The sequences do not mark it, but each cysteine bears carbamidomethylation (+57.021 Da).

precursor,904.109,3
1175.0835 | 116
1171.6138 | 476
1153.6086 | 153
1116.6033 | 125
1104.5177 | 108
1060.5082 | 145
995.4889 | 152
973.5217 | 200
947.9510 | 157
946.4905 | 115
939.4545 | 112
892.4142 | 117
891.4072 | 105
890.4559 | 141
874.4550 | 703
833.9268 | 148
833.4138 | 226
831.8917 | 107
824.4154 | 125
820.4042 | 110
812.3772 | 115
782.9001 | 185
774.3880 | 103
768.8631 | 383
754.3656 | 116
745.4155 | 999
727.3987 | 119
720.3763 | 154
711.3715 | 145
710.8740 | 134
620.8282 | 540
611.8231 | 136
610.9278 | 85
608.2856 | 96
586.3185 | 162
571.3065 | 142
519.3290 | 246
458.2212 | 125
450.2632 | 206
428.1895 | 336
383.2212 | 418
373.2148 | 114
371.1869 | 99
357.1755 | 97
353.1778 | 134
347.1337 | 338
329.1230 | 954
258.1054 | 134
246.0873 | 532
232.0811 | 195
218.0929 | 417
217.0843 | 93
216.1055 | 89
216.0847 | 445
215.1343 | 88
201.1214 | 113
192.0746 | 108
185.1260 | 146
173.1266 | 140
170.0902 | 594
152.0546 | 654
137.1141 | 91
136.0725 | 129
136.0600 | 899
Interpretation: NMTVEQLLTGSPTS[Phospho]PTVEPEK[Label:13C(6)15N(2)]PTR[Label:13C(6)15N(4)]
How sure: 0.95
Chemical formula: C99[13C]12H187N24[15N]6O43PS
Calculated monoisotopic mass: 2709.3051 Da
Intensity explained: 59%
From protein: (E3-independent) E2 ubiquitin-conjugating enzyme (UBE2O, Q9C0C9)
Organism: Homo sapiens
Neutral mass: 2709.305 Da
Residues whose order the peaks leave open: N1-M2, V4-L7, T9-G10, P12-S14, P15-T16, P19-E20, P22-T23
Fragment annotation:
- 185.1260: y1
- 383.2212: y3
- 519.3290: y4
- 745.4155: y6
- 373.2148: y6++
- 874.4550: y7
- 973.5217: y8
- 1171.6138: y10
- 586.3185: y10++
- 768.8631: y13++
- 812.3772: y14++
- 891.4072: y16++
- 947.9510: y17++
- 246.0873: b2
- 347.1337: b3
- 727.3987: y6-H2O
- 1153.6086: y10-H2O
- 620.8282: y11-H3PO4++
- 831.8917: y15-H2O++
- 939.4545: y17-NH3++
- 995.4889: y18-H2O++
- 329.1230: b3-H2O
- 428.1895: b4-H2O
- 218.0929: a2
- 173.1266: internal TV-CO
- 201.1214: internal TV
- 215.1343: internal LT
- 258.1054: internal EQ
- 353.1778: internal EQL-H2O
- 357.1755: internal VEQ
- 371.1869: internal EQL
- 458.2212: internal TVEQ

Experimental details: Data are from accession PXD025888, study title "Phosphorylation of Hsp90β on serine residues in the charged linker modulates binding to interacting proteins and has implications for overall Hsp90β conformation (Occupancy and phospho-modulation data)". The specimen is from Homo sapiens. Analysis was carried out on Orbitrap Fusion.